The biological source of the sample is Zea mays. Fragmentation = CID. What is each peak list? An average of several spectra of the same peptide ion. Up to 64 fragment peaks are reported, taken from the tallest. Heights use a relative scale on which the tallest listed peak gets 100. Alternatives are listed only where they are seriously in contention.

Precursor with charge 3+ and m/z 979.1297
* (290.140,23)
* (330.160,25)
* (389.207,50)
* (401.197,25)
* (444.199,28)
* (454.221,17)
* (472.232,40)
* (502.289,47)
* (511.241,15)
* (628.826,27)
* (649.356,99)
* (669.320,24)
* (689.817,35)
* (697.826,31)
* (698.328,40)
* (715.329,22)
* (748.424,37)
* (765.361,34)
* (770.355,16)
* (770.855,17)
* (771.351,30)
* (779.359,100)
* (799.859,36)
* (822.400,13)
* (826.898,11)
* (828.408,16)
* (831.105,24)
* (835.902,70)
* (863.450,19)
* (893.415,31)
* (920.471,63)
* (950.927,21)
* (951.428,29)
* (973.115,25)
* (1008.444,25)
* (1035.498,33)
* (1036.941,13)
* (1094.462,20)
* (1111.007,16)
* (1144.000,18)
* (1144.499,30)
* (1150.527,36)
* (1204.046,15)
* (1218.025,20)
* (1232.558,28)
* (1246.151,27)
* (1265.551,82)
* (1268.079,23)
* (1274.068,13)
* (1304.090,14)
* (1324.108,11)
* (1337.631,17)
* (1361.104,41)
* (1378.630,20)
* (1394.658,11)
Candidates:
- TIDAAGWLHTGDVGYIDDDGDVFIVDR: almost certain, 99%
Modifications: none | Monoisotopic mass: 2934.3672 Da | Backbone bonds with an ion: 20 of 26 | Residues whose order the peaks leave open: T1-I2, H9-V13, D26-R27
Assignments: y2 290.140; b3 330.160; y3 389.207; b4 401.197; b5-18 454.221; b5 472.232; y4 502.289; b6-18 511.241; y5 649.356; b13^2 669.320; y12^2 689.817; b14^2 697.826; b14^2 13C 698.328; b7 715.329; y6 748.424; b15-18^2 770.355; b15-18^2 13C 770.855; y13^2 771.351; b15^2 779.359; y14^2 799.859; b16-18^2 826.898; b8 828.408; b16^2 835.902; y7 863.450; b17^2 893.415; y8 920.471; b18^2 950.927; b18^2 13C 951.428; precursor-18^3 973.115; b19^2 1008.444; y9 1035.498; b20^2 1036.941; b21^2 1094.462; y20^2 1111.007; b22^2 1144.000; b22^2 13C 1144.499; y10 1150.527; y21^2 1204.046; y22^2 1232.558; y11 1265.551; y23^2 1268.079; b24^2 1274.068; b13 1337.631; y25^2 1361.104; y12 1378.630; b14 1394.658